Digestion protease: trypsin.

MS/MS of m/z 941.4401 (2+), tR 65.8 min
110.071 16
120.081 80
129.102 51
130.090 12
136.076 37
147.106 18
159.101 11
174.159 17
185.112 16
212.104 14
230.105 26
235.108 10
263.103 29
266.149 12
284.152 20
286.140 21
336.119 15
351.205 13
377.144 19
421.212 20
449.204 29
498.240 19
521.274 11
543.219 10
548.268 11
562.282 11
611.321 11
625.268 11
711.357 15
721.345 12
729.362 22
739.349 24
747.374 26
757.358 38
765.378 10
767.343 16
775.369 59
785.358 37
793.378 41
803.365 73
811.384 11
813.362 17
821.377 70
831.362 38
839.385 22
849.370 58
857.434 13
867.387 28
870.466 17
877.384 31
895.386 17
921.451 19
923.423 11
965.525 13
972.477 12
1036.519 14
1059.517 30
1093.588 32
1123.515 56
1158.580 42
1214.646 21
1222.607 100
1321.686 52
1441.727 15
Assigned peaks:
351.21	y3 +FGK
498.24	y4 +M[Oxidation]
611.32	y5 +L
921.45	y7 +FY
1123.52	y9 +SD
263.10	b2 +FD
377.14	b3 +N
129.10	y1-H2O
757.36	y6-NH3
1059.52	y9-CH4SO
1158.58	y10-CH4SO
543.22	b5-H2O
235.11	a2
449.20	internal VSDF
120.08	immonium F
136.08	immonium Y
Suggested sequence: FDNPSVVSDFYLM[Oxidation]FGK
Probability correct: 90%
Runners-up: n/a
Modified residues: oxidation on M13
Chemical formula: C88H124N18O26S
Share of listed intensity explained: 29%
Bonds covered: 7 of 15
Residues the ladder does not order: F1-D2, P4-V7, S8-D9, F10-Y11, F14-K16